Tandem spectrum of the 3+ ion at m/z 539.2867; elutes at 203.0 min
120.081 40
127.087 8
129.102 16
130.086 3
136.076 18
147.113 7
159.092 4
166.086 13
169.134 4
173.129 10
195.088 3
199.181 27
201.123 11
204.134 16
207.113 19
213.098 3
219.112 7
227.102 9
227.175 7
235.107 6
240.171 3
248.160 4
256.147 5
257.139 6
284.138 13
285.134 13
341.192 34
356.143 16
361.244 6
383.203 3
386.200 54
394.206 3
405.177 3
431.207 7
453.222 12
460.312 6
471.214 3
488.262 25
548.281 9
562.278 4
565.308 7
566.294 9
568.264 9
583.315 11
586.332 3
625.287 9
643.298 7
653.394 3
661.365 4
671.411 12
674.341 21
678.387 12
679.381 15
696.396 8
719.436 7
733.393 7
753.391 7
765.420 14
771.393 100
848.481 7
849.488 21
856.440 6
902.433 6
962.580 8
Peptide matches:
  [Carbamyl]-AGTKLSLMPWFHGK, probability 99%
Modifications: carbamylation on the N-terminus; Chemical formula: C75H114N20O18S; Error: +2.6 ppm; Explained intensity: 56%; Bonds covered: 7 of 13; From protein: Tyrosine-protein kinase CSK (CSK, P41240); Location: 73-86; Taxon: Homo sapiens; Measured neutral mass: 1614.838 Da; Residues whose order the peaks leave open: A1-L7
Matched peaks:
120.081 40 imm. F
127.087 8 unknown
129.102 16 y(1)-H2O
130.086 3 y(1)-NH3
136.076 18 unknown
147.113 7 y(1)
159.092 4 imm. W
166.086 13 unknown
169.134 4 unknown
173.129 10 int(LS-CO)
195.088 3 int(HG)
199.181 27 unknown
201.123 11 int(LS)
204.134 16 y(2)
207.113 19 unknown
213.098 3 unknown
219.112 7 unknown
227.102 9 unknown
227.175 7 unknown
235.107 6 unknown
240.171 3 unknown
248.160 4 unknown
256.147 5 unknown
257.139 6 int(FH-CO)
284.138 13 int(PW)
285.134 13 int(FH)
341.192 34 y(3)
356.143 16 unknown
361.244 6 unknown
383.203 3 b(4)-H2O
386.200 54 y(6)^2+
394.206 3 unknown
405.177 3 unknown
431.207 7 int(PWF)
453.222 12 unknown
460.312 6 unknown
471.214 3 int(WFH)
488.262 25 y(4)
548.281 9 unknown
562.278 4 unknown
565.308 7 unknown
566.294 9 unknown
568.264 9 int(PWFH)
583.315 11 b(6)-H2O
586.332 3 unknown
625.287 9 int(PWFHG)
643.298 7 unknown
653.394 3 unknown
661.365 4 unknown
671.411 12 unknown
674.341 21 y(5)
678.387 12 unknown
679.381 15 unknown
696.396 8 b(7)-H2O
719.436 7 unknown
733.393 7 unknown
753.391 7 unknown
765.420 14 unknown
771.393 100 y(6)
848.481 7 unknown
849.488 21 unknown
856.440 6 unknown
902.433 6 y(7)
962.580 8 unknown

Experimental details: The analysed material came from Homo sapiens. The sample: strain: LoVo. Protease used: trypsin. Frag. method: HCD.